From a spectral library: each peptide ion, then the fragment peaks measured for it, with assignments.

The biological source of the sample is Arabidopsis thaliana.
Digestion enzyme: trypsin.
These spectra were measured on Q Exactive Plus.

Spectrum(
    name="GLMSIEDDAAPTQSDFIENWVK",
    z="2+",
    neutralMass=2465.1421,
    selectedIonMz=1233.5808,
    peakList={1463.718: (999, "y12"), 1534.756: (259, "y13"), 675.347: (157, "y5"), 371.176: (155, "b4-H2O"), 1964.904: (124, "y17"), 353.218: 115, 546.306: (111, "y4"), 1835.846: (110, "y16"), 1605.795: (107, "y14"), 1137.556: (101, "y9"), 1446.696: (93, "y12-NH3"), 389.185: (85, "b4"), 1720.824: (83, "y15"), 935.494: (82, "y7"), 741.311: 71, 985.425: (68, "b10-H2O"), 1445.715: (61, "y12-H2O"), 918.425: (61, "y16 2+"), 302.153: (59, "b3"), 1218.533: 58, 484.259: (57, "b5-H2O"), 788.430: (56, "y6"), 872.359: 55, 1003.442: (55, "b10"), 1699.941: 52, 932.407: (50, "b9"), 246.181: (49, "y2"), 789.390: 48, 1032.462: 46, 670.270: 40, 1946.887: (40, "y17-H2O"), 1050.519: (39, "y8"), 1265.609: (39, "y10"), 672.280: 38, 914.400: (38, "b9-H2O"), 432.260: (37, "y3"), 219.080: (36, "int MS"), 314.153: 35, 1366.653: (35, "y11"), 529.220: 34, 201.124: (34, "int SI"), 482.262: 34, 1317.611: 34, 854.385: 33, 1516.754: (32, "y13-H2O"), 783.335: 32, 843.360: (32, "b8-H2O"), 240.134: (32, "int AAP"), 502.180: 32, 1517.729: (31, "y13-NH3"), 327.166: (31, "int PTQ"), 257.131: 31, 676.288: 31, 1918.007: 29, 171.113: (29, "b2"), 173.128: (29, "int SI-CO"), 520.287: 27, 175.119: 27, 456.263: 27, 542.208: 27, 474.275: 26, 1837.812: 26, 2051.943: 26, 1300.571: 26}
)
Confidence: almost certain

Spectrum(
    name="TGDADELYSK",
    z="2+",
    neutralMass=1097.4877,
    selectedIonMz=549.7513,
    peakList={261.160: 999, 159.077: (936, "b2"), 289.155: 842, 274.103: (639, "b3"), 131.082: (569, "a2"), 86.097: (546, "imm(L/I)"), 239.095: 543, 418.197: 498, 940.423: (487, "y8"), 136.076: (477, "imm(Y)"), 397.209: (457, "y3"), 825.397: (456, "y7"), 190.123: 436, 129.102: (419, "y1-H2O"), 147.113: (418, "y1"), 234.145: (412, "y2"), 997.446: (402, "y9"), 754.360: (367, "y6"), 301.141: 356, 84.081: (340, "imm(K-NH3)"), 532.244: 317, 235.108: 260, 84.045: (250, "imm(E-H2O)"), 639.340: (220, "y5"), 130.086: (201, "y1-NH3"), 207.113: 199, 510.292: (192, "y4"), 226.082: 185, 175.119: 160, 87.056: 158, 295.103: 157, 187.072: (147, "int DA"), 225.043: 136, 358.162: (136, "int DEL"), 173.128: 130, 299.061: 129, 544.226: 124, 221.085: 122, 433.171: 119, 141.102: 118, 373.209: 110, 844.397: 109, 369.123: 109, 167.056: 108, 256.092: (107, "b3-H2O"), 364.150: 105, 169.097: 104, 414.234: 104, 245.076: (103, "int DE"), 98.097: 102, 478.192: 99, 244.094: (98, "int GDA"), 141.066: (97, "b2-H2O"), 315.131: 96, 316.112: (96, "int ADE"), 827.455: 90, 202.118: 88, 431.140: (86, "int DADE"), 216.133: (84, "y2-H2O"), 429.195: (84, "int ADEL"), 313.115: 83, 113.072: 82, 102.055: (81, "imm(E)"), 504.248: 78}
)
Confidence: almost certain

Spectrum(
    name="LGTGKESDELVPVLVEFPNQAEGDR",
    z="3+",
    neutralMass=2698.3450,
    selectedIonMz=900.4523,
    peakList={886.401: (999, "y8"), 1129.573: (819, "b11"), 1033.469: (508, "y9"), 1162.513: (475, "y10"), 310.212: (407, "int LVP"), 197.128: (322, "int VP"), 1261.578: (313, "y11"), 1030.504: (281, "b10"), 1570.799: (207, "y14"), 1374.660: (199, "y12"), 1133.549: 187, 917.422: (168, "b9"), 538.321: (162, "int PVLVE"), 253.129: 144, 409.282: (131, "int LVPV"), 1111.561: (122, "b11-H2O"), 347.167: (107, "y3"), 279.097: 105, 860.468: 99, 1325.699: (99, "b13"), 719.356: 83, 348.119: 83, 1049.503: 81, 443.705: (81, "y8 2+"), 1016.470: 79, 675.302: (78, "y6"), 567.249: 78, 952.459: 77, 789.350: (77, "y7"), 366.129: 76, 185.164: (73, "int LV-CO"), 663.349: (69, "b13 2+"), 213.160: (68, "int LV"), 978.598: 65, 1395.678: 65, 971.456: 64, 517.236: (64, "y9 2+"), 1133.045: 64, 998.473: 62, 1102.579: (61, "a11 iso1"), 786.389: 59, 695.339: 58, 242.113: 58, 345.213: 58, 1101.577: (57, "a11"), 1438.776: (56, "b14"), 1473.741: (55, "y13"), 940.965: 55, 685.393: (54, "int PVLVEF"), 796.379: 53, 881.428: 50, 342.202: (49, "int ELV"), 381.285: 47, 977.588: 47, 586.323: (47, "b6"), 1160.587: 46, 614.322: 45, 419.154: 45, 235.118: 45, 251.102: 45, 228.134: 44, 452.223: 44, 882.416: 44, 1084.535: 43}
)
Confidence: almost certain

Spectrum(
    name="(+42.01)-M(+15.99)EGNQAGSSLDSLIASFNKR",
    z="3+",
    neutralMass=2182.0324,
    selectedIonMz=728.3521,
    peakList={190.053: (999, "b1"), 722.394: (658, "y6"), 835.477: (453, "y7"), 747.898: (357, "y14 2+"), 651.356: (319, "y5"), 314.171: 316, 783.419: (262, "y15 2+"), 1150.625: (254, "y10"), 1035.594: (235, "y9"), 1030.530: 231, 448.255: 228, 731.382: 210, 959.496: 209, 171.149: 204, 1258.640: 203, 175.119: (190, "y1"), 1494.791: (176, "y14"), 215.139: 172, 972.591: 157, 283.103: (156, "int EGN-H2O"), 243.134: 155, 632.311: 146, 201.123: (141, "int SL"), 997.493: (135, "y19 2+"), 372.177: 123, 844.464: 118, 901.549: 117, 319.095: (115, "b2"), 829.374: 113, 788.473: 111, 199.144: 108, 1263.705: (108, "y11"), 838.934: (106, "y16-NH3 2+"), 1350.742: (105, "y12"), 159.091: 103, 301.112: (103, "int EGN"), 618.215: (101, "b5"), 187.144: 101, 847.444: (98, "y16 2+"), 948.568: (95, "y8"), 942.458: 95, 988.985: (95, "y19-NH3 2+"), 411.161: 94, 229.118: (90, "int LD"), 300.124: 90, 255.095: (88, "b2-CH4SO"), 1156.512: 87, 1243.615: 87, 675.876: (87, "y12 2+"), 564.322: (85, "y4"), 932.981: (85, "y18 2+"), 719.386: (83, "y13 2+"), 561.278: 83, 394.133: 82, 162.058: (81, "a1"), 444.257: 79, 1130.521: 77, 300.156: 73, 173.128: (72, "int SL-CO"), 689.400: 71, 399.222: 65, 243.108: (65, "int NQ"), 924.466: (62, "y18-NH3 2+"), 333.190: 61}
)
Confidence: almost certain

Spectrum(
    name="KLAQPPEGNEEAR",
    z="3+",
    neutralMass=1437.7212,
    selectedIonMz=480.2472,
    peakList={129.102: 999, 629.298: 774, 675.323: 420, 175.119: (415, "y1"), 575.314: 413, 885.482: 401, 110.072: 311, 185.164: 301, 604.350: 285, 235.120: 285, 717.435: 280, 443.242: 274, 405.218: 264, 746.389: 253, 441.281: (253, "b4"), 131.118: 249, 591.298: 240, 499.729: (225, "y9 2+"), 424.257: (208, "b4-NH3"), 147.113: 206, 603.344: 205, 136.076: 197, 901.404: (194, "y8"), 120.081: 189, 386.700: 182, 195.113: 174, 356.691: 173, 498.735: 164, 187.108: 162, 242.150: 161, 504.237: (161, "y4"), 246.156: (152, "y2"), 747.378: 146, 375.197: (139, "y3"), 101.071: (133, "imm(Q)"), 590.809: 130, 676.314: 128, 242.186: (127, "b2"), 379.233: 122, 538.334: (120, "b5"), 546.299: 120, 425.252: 119, 804.343: (116, "y7"), 130.086: 115, 212.140: (109, "b4-H2O 2+"), 557.313: 107, 786.337: (107, "y7-H2O"), 243.108: 106, 956.514: 106, 225.124: 105, 354.139: 99, 788.425: 95, 158.092: (95, "y1-NH3"), 213.159: 95, 102.055: (94, "imm(E)"), 159.113: 92, 237.124: 92, 716.426: 92, 772.391: 92, 886.475: 88, 355.268: 86, 712.366: 82, 173.128: 82, 522.303: 78}
)
Confidence: almost certain